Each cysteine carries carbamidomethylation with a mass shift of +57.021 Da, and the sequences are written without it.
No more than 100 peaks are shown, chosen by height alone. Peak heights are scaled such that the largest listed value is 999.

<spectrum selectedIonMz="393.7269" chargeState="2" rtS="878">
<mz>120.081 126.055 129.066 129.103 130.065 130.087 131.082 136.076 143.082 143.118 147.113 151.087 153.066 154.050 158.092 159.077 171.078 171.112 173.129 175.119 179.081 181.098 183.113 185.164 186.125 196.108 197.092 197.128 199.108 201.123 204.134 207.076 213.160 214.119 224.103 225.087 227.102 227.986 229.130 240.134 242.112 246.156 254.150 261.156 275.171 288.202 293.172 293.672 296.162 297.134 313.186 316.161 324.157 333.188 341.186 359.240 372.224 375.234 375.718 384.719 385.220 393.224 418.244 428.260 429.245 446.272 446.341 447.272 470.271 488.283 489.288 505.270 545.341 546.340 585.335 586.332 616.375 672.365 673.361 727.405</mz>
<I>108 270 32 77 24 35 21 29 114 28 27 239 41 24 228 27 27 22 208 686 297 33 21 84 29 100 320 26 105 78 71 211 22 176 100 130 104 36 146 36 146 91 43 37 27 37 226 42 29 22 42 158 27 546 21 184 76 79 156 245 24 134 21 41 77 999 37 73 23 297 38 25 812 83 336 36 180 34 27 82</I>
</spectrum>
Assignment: [+42.0106]-AGAKEIR
Assignment confidence: low
Close rivals: LGGAEIAR [very low]
Measured neutral mass: 785.439 Da
Peaks accounted for under the best match:
a2: 143.082
b2-H2O: 153.066
y1-NH3: 158.092
b2: 171.078
y1: 175.119
a3: 214.119
b3-H2O: 224.103
b3: 242.112
y2: 288.202
precursor-H2O++: 384.719
precursor-H2O++ isotope: 385.220
y4: 545.341
y4 isotope: 546.340
y5: 616.375

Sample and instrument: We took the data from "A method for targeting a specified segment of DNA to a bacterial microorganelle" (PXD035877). This one is from Escherichia coli. Sample details: strain: JW0336 (Keio collection, lacI deletion); material: affinity-purified Pdu microcompartments; treatment: L-arabinose induction; dose: 0.4% L-arabinose; time: 1 h induction; medium: M9 minimal medium with 0.2% glucose; extract: SDS-PAGE gel band tryptic digest; method: nanoLC C18, solariX XR FT-ICR, HCD MS/MS. Protease used: trypsin. Fragmentation used: HCD.